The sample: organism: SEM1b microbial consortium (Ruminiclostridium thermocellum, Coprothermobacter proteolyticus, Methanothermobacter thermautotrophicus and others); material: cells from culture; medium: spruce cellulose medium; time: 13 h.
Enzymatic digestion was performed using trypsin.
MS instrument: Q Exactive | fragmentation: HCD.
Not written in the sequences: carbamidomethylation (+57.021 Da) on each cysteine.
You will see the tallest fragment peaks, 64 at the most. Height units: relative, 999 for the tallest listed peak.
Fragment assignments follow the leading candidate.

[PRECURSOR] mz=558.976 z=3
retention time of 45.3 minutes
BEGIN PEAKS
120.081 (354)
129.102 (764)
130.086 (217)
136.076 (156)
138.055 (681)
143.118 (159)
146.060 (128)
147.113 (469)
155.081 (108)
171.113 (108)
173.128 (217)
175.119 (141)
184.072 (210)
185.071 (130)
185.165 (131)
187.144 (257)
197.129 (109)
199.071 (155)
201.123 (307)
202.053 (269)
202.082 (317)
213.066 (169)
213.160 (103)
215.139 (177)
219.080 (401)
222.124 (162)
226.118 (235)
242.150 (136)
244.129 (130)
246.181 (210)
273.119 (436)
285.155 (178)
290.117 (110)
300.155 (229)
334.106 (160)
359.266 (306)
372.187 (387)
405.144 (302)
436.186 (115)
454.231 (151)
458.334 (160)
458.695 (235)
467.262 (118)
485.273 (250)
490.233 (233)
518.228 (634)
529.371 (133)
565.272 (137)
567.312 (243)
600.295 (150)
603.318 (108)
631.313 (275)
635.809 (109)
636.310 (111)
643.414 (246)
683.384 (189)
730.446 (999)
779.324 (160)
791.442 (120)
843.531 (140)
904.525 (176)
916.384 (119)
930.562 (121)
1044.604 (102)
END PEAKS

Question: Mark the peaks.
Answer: 147.113 = y1 +K, 246.181 = y2 +V, 359.266 = y3 +L, 458.334 = y4 +V, 529.371 = y5 +A, 643.414 = y6 +N, 730.446 = y7 +S, 843.531 = y8 +L, 930.562 = y9 +S, 1044.604 = y10 +N, 219.080 = b2 +AM[Oxidation], 290.117 = b3 +A, 405.144 = b4 +D, 518.228 = b5 +L, 631.313 = b6 +I, 129.102 = y1-H2O, 130.086 = y1-NH3, 155.081 = b2-CH4SO, 226.118 = b3-CH4SO, 454.231 = b5-CH4SO, 567.312 = b6-CH4SO, 490.233 = a5, 603.318 = a6, 273.119 = internal SNA, 285.155 = internal NAV, 300.155 = internal ADL, 334.106 = internal M[Oxidation]AD, 372.187 = internal SNAV

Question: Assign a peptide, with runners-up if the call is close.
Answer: AM[Oxidation]ADLINSLSNAVLVK - near certain, 99%

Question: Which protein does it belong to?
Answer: Phosphoesterase (COPRO5265_0594, B5Y851, Coprothermobacter proteolyticus), residues 52 to 67.